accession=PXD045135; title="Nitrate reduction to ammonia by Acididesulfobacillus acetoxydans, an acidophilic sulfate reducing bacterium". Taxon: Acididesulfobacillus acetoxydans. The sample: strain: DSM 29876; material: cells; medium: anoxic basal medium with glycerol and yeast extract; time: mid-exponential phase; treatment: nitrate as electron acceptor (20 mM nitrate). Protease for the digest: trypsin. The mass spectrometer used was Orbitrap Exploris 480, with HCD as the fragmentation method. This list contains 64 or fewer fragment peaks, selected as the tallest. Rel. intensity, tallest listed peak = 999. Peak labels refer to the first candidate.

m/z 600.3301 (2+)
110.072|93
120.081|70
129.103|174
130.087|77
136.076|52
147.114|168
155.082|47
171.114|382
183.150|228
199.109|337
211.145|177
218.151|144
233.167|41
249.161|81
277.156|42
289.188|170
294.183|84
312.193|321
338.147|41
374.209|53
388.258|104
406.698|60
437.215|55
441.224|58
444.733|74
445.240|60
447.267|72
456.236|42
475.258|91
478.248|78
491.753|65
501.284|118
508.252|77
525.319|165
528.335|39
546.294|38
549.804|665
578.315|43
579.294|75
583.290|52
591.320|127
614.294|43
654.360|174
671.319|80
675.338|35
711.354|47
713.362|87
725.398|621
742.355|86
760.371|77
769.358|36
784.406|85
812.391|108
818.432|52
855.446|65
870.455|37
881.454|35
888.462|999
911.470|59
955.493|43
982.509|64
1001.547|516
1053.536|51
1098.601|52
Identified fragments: 110.072 is imm. H, 129.103 is y1-H2O, 130.087 is y1-NH3, 136.076 is imm. Y, 147.114 is y1, 171.114 is a2, 183.150 is PL-CO internal, 199.109 is b2, 211.145 is PL internal, 218.151 is y2, 249.161 is LY-CO internal, 277.156 is LY internal, 289.188 is y3, 294.183 is b3-H2O, 312.193 is b3, 338.147 is AEH internal, 374.209 is PLY internal, 388.258 is y4, 406.698 is b7(2+), 437.215 is AEHV internal, 444.733 is y8(2+), 456.236 is b8(2+), 475.258 is b4, 491.753 is b9(2+), 525.319 is y5, 546.294 is b5, 549.804 is y10(2+), 591.320 is prec-H2O(2+), 654.360 is y6, 675.338 is b6, 711.354 is PLYAEH internal, 725.398 is y7, 784.406 is a7, 812.391 is b7, 870.455 is y8-H2O, 888.462 is y8, 911.470 is b8, 982.509 is b9, 1001.547 is y9, 1053.536 is b10, 1098.601 is y10
Assignment: TPLYAEHVAAK
Estimated probability: 99%
Modifications: none
Molecular formula: C55H86N14O16
Calculated monoisotopic mass: 1198.6346 Da
Explained intensity: 83%
Bonds covered: 10 of 10
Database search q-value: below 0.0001
Protein's organism: Acididesulfobacillus acetoxydans
Observed mass: 1198.646 Da
Residues the ladder does not order: none